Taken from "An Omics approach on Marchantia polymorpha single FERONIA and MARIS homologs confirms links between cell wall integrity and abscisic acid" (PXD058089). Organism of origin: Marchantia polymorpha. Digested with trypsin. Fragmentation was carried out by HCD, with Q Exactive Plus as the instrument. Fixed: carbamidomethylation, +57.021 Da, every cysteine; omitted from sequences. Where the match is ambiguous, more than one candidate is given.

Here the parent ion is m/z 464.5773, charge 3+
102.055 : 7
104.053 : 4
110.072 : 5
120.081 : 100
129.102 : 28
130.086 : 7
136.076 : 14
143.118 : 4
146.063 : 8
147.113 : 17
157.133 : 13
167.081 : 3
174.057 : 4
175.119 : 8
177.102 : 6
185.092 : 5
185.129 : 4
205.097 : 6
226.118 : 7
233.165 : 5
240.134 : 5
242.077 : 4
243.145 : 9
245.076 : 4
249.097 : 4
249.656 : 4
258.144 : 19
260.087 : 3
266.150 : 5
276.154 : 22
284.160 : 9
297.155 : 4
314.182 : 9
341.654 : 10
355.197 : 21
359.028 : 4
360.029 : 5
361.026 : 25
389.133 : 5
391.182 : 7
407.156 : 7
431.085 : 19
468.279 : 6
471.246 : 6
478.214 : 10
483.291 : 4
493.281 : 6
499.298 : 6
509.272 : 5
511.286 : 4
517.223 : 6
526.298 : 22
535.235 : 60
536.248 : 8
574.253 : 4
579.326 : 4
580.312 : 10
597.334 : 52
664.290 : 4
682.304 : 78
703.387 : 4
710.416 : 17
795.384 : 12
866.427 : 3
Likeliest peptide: NKPSVAIFGSDEK
How sure: 99%
Chemical formula: C61H98N16O21; Precursor error: +0.6 ppm; Matched intensity: 78%; Cleavages seen: 9 of 12; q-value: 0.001; Order taken from the database: N1-K2, P3-V5
Ions assigned: 102.06 = E immonium | 120.08 = F immonium | 129.10 = y1-H2O | 130.09 = y1-NH3 | 147.11 = y1 | 157.13 = AI-CO internal | 167.08 = PS-H2O internal | 177.10 = FG-CO internal | 185.09 = PS internal | 185.13 = AI internal | 205.10 = FG internal | 226.12 = b2-NH3 | 242.08 = GSD-H2O internal | 243.15 = b2 | 245.08 = DE internal | 258.14 = y2-H2O | 260.09 = GSD internal | 266.15 = PSV-H2O internal | 276.15 = y2 | 284.16 = PSV internal | 341.65 = y6 2+ | 355.20 = PSVA internal | 389.13 = GSDE internal | 391.18 = y3 | 407.16 = FGSD internal | 468.28 = PSVAI internal | 478.21 = y4 | 509.27 = b5-NH3 | 517.22 = y5-H2O | 526.30 = b5 | 535.24 = y5 | 579.33 = b6-H2O | 580.31 = b6-NH3 | 597.33 = b6 | 664.29 = y6-H2O | 682.30 = y6 | 710.42 = b7 | 795.38 = y7 | 866.43 = y8